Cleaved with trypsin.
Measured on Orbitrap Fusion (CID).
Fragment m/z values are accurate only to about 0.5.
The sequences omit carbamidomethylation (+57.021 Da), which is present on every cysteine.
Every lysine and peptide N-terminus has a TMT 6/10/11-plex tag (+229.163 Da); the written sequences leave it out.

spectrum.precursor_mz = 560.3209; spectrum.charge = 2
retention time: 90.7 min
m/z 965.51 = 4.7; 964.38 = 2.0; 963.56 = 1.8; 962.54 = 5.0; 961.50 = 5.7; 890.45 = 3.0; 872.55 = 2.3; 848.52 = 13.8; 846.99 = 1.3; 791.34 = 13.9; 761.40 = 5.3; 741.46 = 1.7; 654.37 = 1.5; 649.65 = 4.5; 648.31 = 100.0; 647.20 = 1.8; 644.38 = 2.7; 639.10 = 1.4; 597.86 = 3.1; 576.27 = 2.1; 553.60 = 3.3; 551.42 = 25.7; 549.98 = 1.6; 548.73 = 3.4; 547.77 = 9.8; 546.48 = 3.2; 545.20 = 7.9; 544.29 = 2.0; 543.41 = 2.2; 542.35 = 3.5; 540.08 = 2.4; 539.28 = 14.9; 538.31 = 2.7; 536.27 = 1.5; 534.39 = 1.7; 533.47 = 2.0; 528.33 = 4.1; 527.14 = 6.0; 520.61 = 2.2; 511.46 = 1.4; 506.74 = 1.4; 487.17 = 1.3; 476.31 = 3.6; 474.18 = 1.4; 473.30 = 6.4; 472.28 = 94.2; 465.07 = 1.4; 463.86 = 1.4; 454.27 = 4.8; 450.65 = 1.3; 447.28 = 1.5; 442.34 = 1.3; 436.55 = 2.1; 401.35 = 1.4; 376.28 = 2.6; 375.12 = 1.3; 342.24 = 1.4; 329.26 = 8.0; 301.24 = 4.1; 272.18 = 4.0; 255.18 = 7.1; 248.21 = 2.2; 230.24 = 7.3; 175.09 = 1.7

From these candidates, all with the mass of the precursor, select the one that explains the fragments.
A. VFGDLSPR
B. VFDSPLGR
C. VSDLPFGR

A

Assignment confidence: 99%
Fragment matches: 255.18 = y2-17, 272.18 = y2, 301.24 = a1, 329.26 = b1, 454.27 = y4-18, 472.28 = y4, 473.30 = y4 iso1, 476.31 = b2, 551.42 = precursor-18^2+, 644.38 = y6, 648.31 = b4, 761.40 = b5, 791.34 = y7, 848.52 = b6